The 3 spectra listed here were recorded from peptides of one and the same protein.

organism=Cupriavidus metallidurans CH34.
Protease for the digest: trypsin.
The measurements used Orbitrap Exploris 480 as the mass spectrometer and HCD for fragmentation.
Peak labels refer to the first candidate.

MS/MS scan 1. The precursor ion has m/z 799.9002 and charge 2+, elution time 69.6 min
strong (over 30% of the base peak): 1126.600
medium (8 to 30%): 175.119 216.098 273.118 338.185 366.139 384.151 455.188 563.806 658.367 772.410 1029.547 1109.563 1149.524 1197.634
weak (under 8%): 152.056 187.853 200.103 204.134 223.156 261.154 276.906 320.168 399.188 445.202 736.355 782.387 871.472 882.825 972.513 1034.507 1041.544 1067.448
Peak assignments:
175.119,y1 +R
658.367,y5
772.410,y6 +N
871.472,y7 +V
1029.547,y9 +GT
1126.600,y10 +P
563.806,y10++
1197.634,y11 +A
384.151,b4-H2O
455.188,b5-H2O
200.103,int QA
216.098,int SQ
273.118,int GSQ
Candidates, best first: {"EGSQAPGTVNPSLWR": 0.99}

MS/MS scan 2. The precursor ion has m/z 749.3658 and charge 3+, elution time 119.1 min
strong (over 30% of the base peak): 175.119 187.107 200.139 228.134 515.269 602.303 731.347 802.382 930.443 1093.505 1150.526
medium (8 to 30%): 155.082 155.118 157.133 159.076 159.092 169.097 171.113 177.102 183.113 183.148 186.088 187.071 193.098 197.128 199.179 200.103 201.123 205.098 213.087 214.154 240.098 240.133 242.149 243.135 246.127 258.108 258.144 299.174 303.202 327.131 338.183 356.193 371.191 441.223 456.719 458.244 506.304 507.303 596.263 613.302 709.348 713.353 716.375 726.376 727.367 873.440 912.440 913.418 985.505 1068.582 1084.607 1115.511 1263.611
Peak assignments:
175.119,y1 +R
515.269,y4 +GPW
602.303,y5 +S
731.347,y6 +E
802.382,y7 +A
930.443,y8 +Q
1093.505,y9 +Y
1150.526,y10 +G
1263.611,y11 +L
228.134,b2 +NL
356.193,b3 +Q
726.376,b7
441.223,y3-NH3
912.440,y8-H2O
913.418,y8-NH3
456.719,y8-H2O++
338.183,b3-H2O
596.263,b6-NH3
709.348,b7-NH3
200.139,a2
155.082,int GP
159.076,int AD-CO
171.113,int LG
187.071,int AD
200.103,int QA
214.154,int LQ-CO
240.098,int EQ-H2O
242.149,int LQ
243.135,int LE
258.108,int EQ
299.174,int QLG
371.191,int LEQ
159.092,imm W
Candidates, best first: {"NLQADALEQLGYQAESGPWR": 0.99}

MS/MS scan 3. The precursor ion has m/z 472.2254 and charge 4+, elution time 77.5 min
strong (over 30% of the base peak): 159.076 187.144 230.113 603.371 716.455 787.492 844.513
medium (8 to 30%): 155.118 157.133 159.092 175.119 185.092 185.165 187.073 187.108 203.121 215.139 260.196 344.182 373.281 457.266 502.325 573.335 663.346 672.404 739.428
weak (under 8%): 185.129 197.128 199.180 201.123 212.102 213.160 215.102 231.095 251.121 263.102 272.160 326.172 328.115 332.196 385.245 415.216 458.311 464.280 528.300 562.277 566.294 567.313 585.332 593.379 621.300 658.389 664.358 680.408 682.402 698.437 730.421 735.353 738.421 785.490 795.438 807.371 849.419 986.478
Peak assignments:
332.196,y3 +GQK
566.294,y5 +SF
663.346,y6 +P
849.419,y7 +W
986.478,y8 +H
562.277,y9++ +H
735.353,y12++ +FAQ
187.073,b2 +AD
159.076,a2
159.092,imm W
Candidates, best first: {"ADVMFAQHHWPSFGQK": 0.99}

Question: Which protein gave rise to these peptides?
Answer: Linear primary-alkylsulfatase (Rmet_5402, Q1LC65).

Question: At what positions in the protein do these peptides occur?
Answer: EGSQAPGTVNPSLWR (92-106), ADVMFAQHHWPSFGQK (346-361), NLQADALEQLGYQAESGPWR (496-515).

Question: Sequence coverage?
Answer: They cover 8% of the protein, 51 of its 660 residues.